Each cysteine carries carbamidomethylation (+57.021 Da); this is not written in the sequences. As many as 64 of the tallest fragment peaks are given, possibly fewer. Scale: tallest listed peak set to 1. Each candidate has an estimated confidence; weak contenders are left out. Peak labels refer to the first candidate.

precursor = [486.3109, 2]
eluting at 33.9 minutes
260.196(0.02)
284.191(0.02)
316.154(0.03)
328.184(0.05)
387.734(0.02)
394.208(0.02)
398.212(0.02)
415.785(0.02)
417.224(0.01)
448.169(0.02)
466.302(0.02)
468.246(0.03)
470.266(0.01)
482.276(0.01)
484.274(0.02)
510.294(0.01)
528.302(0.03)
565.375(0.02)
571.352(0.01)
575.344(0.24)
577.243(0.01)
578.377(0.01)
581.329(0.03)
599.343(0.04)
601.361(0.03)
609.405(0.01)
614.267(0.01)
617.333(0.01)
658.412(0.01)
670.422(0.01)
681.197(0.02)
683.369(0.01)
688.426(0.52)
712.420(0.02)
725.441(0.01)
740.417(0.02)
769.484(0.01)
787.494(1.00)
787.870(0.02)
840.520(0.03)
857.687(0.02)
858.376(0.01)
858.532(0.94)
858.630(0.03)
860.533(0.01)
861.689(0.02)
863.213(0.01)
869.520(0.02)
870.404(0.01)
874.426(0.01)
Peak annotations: y2 +LK at 260.196; y5 +DSI at 575.344; y6 +L at 688.426; y7 +V at 787.494; y8 +A at 858.532; b6 at 599.343; b7 +I at 712.420; y6-H2O at 670.422; y7-H2O at 769.484; y8-H2O at 840.520; b6-H2O at 581.329; internal-LDS at 316.154
Peptide candidates: {"IAVLDSILK": "99%"}
Mods: none; Molecular formula: C45H82N10O13; Calculated monoisotopic mass: 970.6063 Da; Error: +1.0 ppm; Neutral mass: 970.607 Da; Residues the ladder does not order: D5-S6, L8-K9

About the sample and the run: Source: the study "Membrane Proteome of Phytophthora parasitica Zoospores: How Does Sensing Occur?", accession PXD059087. The sample originates from Phytophthora nicotianae. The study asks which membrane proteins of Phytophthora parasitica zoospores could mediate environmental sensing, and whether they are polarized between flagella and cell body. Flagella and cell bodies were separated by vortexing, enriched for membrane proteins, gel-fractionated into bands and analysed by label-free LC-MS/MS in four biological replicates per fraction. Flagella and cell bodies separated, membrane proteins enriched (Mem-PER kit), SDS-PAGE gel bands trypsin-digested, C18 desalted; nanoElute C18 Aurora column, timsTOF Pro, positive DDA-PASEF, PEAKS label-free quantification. Experimental condition: material: zoospore cell body membrane fraction; time: zoospore stage; medium: V8 liquid medium, then 2% water agar for 7 days, zoospores released in water; extract: membrane-enriched (Mem-PER), SDS-PAGE gel band in-gel tryptic digest. The proteins were cleaved with trypsin. Acquisition was done on timsTOF Pro.